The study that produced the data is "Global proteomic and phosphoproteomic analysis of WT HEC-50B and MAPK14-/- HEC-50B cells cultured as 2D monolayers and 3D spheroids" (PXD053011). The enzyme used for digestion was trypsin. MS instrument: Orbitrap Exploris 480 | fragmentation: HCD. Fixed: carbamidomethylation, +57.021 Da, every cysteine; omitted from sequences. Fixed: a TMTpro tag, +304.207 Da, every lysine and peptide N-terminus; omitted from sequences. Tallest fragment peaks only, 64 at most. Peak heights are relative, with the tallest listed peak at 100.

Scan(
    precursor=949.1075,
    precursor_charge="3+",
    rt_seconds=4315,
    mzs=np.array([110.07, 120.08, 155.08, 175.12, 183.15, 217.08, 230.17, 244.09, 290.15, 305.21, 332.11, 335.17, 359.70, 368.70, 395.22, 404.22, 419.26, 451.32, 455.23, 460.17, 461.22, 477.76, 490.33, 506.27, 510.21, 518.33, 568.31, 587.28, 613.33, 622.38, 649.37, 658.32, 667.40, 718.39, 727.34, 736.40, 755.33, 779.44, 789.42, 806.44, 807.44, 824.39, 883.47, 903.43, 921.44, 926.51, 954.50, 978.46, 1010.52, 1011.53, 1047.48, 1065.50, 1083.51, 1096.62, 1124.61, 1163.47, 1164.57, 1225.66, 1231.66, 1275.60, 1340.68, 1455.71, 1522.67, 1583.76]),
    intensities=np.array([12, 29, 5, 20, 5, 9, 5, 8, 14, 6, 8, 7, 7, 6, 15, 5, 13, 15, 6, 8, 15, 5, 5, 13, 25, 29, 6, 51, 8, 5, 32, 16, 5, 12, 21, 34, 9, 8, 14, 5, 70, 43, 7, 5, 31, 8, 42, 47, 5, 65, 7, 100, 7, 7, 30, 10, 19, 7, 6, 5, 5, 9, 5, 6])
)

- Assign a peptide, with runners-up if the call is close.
  NVMSAFGLTDDQVSGPPS(+79.97)APAEDR (0.99)

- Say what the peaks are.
  120.08 [Imm-F], 155.08 [int GP], 175.12 [y1+], 217.08 [int TD], 244.09 [int DQ], 290.15 [y2+], 305.21 [cleaved tag], 332.11 [int TDD], 419.26 [b1+], 460.17 [int TDDQ], 461.22 [y9-H3PO4++], 490.33 [a2+], 510.21 [y9++], 518.33 [b2+], 587.28 [y5+], 649.37 [b3+], 658.32 [y6+], 718.39 [b4-H2O+], 727.34 [y7-H3PO4+], 736.40 [b4+], 779.44 [a5+], 789.42 [b5-H2O+], 807.44 [b5+], 824.39 [y8-H3PO4+], 921.44 [y9-H3PO4+], 926.51 [a6+], 954.50 [b6+], 978.46 [y10-H3PO4+], 1011.53 [b7+], 1065.50 [y11-H3PO4+], 1096.62 [a8+], 1124.61 [b8+], 1163.47 [y11+], 1164.57 [y12-H3PO4+], 1225.66 [b9+], 1340.68 [b10+], 1455.71 [b11+], 1522.67 [y15-H3PO4+], 1583.76 [b12+]

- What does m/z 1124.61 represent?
  m/z: 1124.61 | Ion: b8+ | Description: the first 8 residues (NVMSAFGL), charge 1+

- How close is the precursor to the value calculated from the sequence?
  m/z (calc) = 949.1060; error = +1.6 ppm.

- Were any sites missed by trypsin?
  Missed cleavages: none.

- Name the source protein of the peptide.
  Protein TFG (TFG, Q92734), residues 180 to 203.